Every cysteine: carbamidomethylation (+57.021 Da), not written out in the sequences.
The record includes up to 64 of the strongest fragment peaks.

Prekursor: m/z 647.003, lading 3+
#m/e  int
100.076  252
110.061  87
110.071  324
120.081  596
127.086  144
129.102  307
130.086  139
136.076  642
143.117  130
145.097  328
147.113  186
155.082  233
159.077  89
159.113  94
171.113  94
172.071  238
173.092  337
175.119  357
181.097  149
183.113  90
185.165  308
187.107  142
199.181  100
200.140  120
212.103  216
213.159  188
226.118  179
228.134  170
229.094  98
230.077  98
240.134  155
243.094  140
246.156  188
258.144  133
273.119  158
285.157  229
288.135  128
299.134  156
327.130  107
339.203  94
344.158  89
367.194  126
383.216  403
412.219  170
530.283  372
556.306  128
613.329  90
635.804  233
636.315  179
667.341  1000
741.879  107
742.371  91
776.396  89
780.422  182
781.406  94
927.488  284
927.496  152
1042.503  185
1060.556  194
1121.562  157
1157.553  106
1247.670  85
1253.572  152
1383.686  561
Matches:
1) ATGNLVINNDFIHFHAR, probability 99%
Elemental formula: C87H131N27O24 | Share of listed intensity explained: 60% | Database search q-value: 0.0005 | Observed mass: 1937.987 Da
Peak labels:
110.07: immonium H
120.08: immonium F
145.10: a2
155.08: b2-H2O
159.08: int TG
172.07: int GN
173.09: b2
175.12: y1
185.17: int LV-CO
200.14: int NL-CO
212.10: b3-H2O
213.16: int LV
228.13: int NL
229.09: int NN
230.08: int ND
246.16: y2
273.12: int TGN
285.16: int GNL
327.13: b4-NH3
344.16: b4
383.22: y3
530.28: y4
556.31: b6
635.80: y10++
667.34: y5
741.88: y12++
780.42: y6
927.50: y7
1042.50: y8
1253.57: y10-NH3
1383.69: y11

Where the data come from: Proteins were proteolysed with trypsin. Acquisition was done on Q Exactive. Charge deconvolution was applied to those fragments whose charge was readable.